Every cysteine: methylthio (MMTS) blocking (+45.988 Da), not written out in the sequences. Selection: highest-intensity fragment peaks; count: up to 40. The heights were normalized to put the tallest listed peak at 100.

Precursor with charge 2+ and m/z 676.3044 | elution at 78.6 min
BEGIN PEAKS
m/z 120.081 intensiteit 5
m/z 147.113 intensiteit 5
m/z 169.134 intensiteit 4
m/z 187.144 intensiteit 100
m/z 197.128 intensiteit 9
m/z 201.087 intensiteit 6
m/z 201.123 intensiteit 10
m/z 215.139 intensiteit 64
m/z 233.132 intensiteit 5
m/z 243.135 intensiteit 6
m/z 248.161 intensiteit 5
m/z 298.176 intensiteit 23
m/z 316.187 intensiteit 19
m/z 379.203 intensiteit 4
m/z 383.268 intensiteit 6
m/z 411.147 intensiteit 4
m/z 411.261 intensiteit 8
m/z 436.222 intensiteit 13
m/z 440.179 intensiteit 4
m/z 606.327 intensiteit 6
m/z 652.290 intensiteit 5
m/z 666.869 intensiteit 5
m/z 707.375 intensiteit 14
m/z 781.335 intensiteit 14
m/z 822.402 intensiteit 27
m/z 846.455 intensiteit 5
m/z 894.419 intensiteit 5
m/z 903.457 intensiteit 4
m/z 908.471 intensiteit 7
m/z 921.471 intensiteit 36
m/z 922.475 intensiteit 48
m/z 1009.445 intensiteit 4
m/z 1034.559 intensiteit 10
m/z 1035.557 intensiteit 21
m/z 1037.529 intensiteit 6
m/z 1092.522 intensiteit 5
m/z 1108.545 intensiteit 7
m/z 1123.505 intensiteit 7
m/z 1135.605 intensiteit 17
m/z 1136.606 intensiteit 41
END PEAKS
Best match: EVNDIEQICSR
Conf.: fairly confident
Elemental formula: C53H90N16O21S2 | Calculated mass: 1350.5908 Da | Matched intensity: 9% | Backbone bonds with an ion: 6 of 10 | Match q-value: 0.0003 | Source protein: Xaa-Pro aminopeptidase 3 (Xpnpep3, B5DEQ3) | Residues: 494-504 | Precursor neutral mass: 1350.594 Da | Order not fixed by the main ion series: E1-V2, Q7-I8, C9-R11
Ions assigned:
BEGIN PEAKS
m/z 120.081 intensiteit 5 = unknown
m/z 147.113 intensiteit 5 = unknown
m/z 169.134 intensiteit 4 = unknown
m/z 187.144 intensiteit 100 = unknown
m/z 197.128 intensiteit 9 = unknown
m/z 201.087 intensiteit 6 = unknown
m/z 201.123 intensiteit 10 = a(2)
m/z 215.139 intensiteit 64 = unknown
m/z 233.132 intensiteit 5 = unknown
m/z 243.135 intensiteit 6 = unknown
m/z 248.161 intensiteit 5 = unknown
m/z 298.176 intensiteit 23 = unknown
m/z 316.187 intensiteit 19 = unknown
m/z 379.203 intensiteit 4 = unknown
m/z 383.268 intensiteit 6 = unknown
m/z 411.147 intensiteit 4 = y(3)
m/z 411.261 intensiteit 8 = unknown
m/z 436.222 intensiteit 13 = unknown
m/z 440.179 intensiteit 4 = b(4)-H2O
m/z 606.327 intensiteit 6 = unknown
m/z 652.290 intensiteit 5 = y(5)
m/z 666.869 intensiteit 5 = unknown
m/z 707.375 intensiteit 14 = unknown
m/z 781.335 intensiteit 14 = y(6)
m/z 822.402 intensiteit 27 = unknown
m/z 846.455 intensiteit 5 = unknown
m/z 894.419 intensiteit 5 = y(7)
m/z 903.457 intensiteit 4 = unknown
m/z 908.471 intensiteit 7 = unknown
m/z 921.471 intensiteit 36 = unknown
m/z 922.475 intensiteit 48 = unknown
m/z 1009.445 intensiteit 4 = y(8)
m/z 1034.559 intensiteit 10 = unknown
m/z 1035.557 intensiteit 21 = unknown
m/z 1037.529 intensiteit 6 = unknown
m/z 1092.522 intensiteit 5 = unknown
m/z 1108.545 intensiteit 7 = unknown
m/z 1123.505 intensiteit 7 = y(9)
m/z 1135.605 intensiteit 17 = unknown
m/z 1136.606 intensiteit 41 = unknown
END PEAKS
Likely also present: TLTIVDTGIGMTK, charge 2, m/z 675.37; its peaks: y(1) 147.113, b(2) 215.139, y(2) 248.161, b(3) 316.187, y(3) 379.203, y(4) 436.222, y(6) 606.327, y(7) 707.375, y(8) 822.402, y(9) 921.471, y(10) 1034.559, y(11) 1135.605

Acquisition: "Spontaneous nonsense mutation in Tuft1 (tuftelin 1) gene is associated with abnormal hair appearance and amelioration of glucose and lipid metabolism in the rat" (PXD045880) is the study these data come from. Sample species: Rattus norvegicus. Enzyme: trypsin. How were the spectra acquired? On Orbitrap Exploris 480, using HCD.